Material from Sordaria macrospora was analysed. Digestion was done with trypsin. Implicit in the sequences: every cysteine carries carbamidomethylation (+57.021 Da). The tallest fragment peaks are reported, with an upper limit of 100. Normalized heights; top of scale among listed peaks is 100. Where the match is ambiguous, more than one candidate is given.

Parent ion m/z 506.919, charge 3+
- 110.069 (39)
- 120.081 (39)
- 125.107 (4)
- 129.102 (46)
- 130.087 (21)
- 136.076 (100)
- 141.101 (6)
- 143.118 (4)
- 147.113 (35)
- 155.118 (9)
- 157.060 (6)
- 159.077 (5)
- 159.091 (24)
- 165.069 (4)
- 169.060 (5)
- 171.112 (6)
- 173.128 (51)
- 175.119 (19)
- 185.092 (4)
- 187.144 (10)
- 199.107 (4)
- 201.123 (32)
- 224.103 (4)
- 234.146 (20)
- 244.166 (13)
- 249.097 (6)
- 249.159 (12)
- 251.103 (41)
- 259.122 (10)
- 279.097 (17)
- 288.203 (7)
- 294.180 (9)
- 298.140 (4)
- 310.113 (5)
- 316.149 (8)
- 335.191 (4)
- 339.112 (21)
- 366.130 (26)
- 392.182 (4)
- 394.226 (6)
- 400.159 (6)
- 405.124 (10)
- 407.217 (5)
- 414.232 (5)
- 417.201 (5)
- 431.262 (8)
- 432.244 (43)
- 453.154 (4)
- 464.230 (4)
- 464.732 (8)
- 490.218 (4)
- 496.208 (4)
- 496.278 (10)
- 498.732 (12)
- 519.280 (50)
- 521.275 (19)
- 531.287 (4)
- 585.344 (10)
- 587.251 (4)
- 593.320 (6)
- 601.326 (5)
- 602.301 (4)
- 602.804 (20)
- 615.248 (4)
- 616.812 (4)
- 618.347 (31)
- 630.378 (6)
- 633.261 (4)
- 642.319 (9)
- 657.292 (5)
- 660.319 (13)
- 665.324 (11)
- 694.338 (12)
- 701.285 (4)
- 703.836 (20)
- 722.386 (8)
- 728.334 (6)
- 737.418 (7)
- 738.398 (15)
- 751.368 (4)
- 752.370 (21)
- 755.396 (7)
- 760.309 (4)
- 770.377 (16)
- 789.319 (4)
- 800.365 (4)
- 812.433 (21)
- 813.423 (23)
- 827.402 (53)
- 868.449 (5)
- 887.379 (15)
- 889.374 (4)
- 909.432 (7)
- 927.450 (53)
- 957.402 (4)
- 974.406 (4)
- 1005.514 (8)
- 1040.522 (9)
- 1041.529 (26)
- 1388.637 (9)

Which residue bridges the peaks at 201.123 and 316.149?
The spacing of 115.026 matches aspartate (D), whose residue mass is 115.027.

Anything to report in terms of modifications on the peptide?
The answer is no.

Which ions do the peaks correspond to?
147.113 (y1 +K), 234.146 (y2 +S), 335.191 (y3 +T), 432.244 (y4 +P), 519.280 (y5 +S), 618.347 (y6 +V), 755.396 (y7 +H), 812.433 (y8 +G), 927.450 (y9 +D), 464.230 (y9 2+), 1040.522 (y10 +L), 602.301 (y11 2+ +Y), 201.123 (b2 +LS), 316.149 (b3 +D), 129.102 (y1-H2O), 130.087 (y1-NH3), 159.091 (y3-H2O 2+), 414.232 (y4-H2O), 601.326 (y6-NH3), 909.432 (y9-H2O), 1388.637 (y13-NH3), 694.338 (y13-H2O 2+), 298.140 (b3-H2O), 173.128 (a2), 171.112 (int(PT-CO)), 185.092 (int(SP)), 199.107 (int(PT)), 251.103 (int(DY-CO)), 279.097 (int(DY)), 310.113 (int(DGH)), 366.130 (int(SDY)), 392.182 (int(DYL)), 110.069 (imm(H)), 136.076 (imm(Y))

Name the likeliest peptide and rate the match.
- LSDYLDGHVSPTSK 99%

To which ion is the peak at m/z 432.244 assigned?
The signal at m/z 432.244 is annotated y4: the last 4 residues (PTSK), charge 1+.

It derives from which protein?
Zn(2)-C6 fungal-type domain-containing protein (SMACR_04081, A0A8S8ZIE6), residues 345 to 358.

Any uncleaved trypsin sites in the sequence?
Count: 0.